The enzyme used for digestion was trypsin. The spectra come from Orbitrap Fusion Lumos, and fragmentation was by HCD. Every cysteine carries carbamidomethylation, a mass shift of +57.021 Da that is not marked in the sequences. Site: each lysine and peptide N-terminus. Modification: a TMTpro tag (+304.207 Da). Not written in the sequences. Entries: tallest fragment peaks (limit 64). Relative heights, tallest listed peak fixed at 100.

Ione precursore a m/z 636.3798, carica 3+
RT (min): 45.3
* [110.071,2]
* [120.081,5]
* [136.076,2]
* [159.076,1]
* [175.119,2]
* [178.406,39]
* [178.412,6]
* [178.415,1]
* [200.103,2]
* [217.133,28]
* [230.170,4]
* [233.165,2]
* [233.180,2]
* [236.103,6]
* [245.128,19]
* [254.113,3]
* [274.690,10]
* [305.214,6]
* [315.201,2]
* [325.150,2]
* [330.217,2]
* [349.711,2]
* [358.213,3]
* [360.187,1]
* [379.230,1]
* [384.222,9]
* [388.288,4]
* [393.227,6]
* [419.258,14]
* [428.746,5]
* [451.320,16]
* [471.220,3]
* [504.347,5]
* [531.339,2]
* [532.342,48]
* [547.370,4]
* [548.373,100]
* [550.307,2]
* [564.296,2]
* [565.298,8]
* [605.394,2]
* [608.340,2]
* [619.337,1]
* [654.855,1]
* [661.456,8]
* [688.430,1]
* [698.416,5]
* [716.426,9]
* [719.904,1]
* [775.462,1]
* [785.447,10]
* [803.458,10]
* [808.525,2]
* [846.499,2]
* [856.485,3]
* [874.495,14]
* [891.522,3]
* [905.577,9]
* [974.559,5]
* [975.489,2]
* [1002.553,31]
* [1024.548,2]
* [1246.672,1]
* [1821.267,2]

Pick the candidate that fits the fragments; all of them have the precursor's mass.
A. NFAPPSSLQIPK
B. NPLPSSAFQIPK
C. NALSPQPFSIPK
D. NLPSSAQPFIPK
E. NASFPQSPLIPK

Best fit: D
The matched b and y ions number 6 for A, 6 for B, 6 for C, 13 for D and 6 for E.

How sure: near certain
Fragment ions: 120.081 = immonium F; 159.076 = SA internal; 200.103 = AQ internal; 217.133 = PF-CO internal; 245.128 = PF internal; 274.690 = y2²⁺; 305.214 = tag ion; 358.213 = PFI internal; 419.258 = b1; 451.320 = y1; 471.220 = PSSAQ internal; 504.347 = a2; 532.342 = b2; 548.373 = y2; 661.456 = y3; 688.430 = a4; 698.416 = b4-H2O; 716.426 = b4; 775.462 = a5; 785.447 = b5-H2O; 803.458 = b5; 808.525 = y4; 846.499 = a6; 856.485 = b6-H2O; 874.495 = b6; 905.577 = y5; 974.559 = a7; 1002.553 = b7; 1246.672 = b9